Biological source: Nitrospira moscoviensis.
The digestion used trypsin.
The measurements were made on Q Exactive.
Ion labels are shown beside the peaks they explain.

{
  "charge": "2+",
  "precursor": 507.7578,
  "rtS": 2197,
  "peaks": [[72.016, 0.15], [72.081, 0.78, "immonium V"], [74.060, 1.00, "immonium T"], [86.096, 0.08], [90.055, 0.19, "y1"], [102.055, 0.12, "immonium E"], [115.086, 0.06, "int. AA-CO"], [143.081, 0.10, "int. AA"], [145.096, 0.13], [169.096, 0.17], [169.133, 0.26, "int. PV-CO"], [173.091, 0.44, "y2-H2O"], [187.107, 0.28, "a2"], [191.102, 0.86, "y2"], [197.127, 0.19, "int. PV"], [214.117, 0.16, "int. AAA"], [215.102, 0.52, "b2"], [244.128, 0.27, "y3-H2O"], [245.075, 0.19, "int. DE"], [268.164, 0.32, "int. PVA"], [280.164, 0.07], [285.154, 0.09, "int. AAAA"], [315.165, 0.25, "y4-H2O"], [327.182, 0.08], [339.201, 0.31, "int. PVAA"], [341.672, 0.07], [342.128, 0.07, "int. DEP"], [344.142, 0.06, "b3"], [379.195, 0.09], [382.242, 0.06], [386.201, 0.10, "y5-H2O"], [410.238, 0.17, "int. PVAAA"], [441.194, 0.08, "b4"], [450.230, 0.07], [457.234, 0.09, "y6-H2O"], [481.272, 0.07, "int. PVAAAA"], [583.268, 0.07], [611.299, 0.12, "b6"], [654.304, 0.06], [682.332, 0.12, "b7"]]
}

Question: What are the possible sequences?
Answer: VDEPVAAAATA
Confidence: firm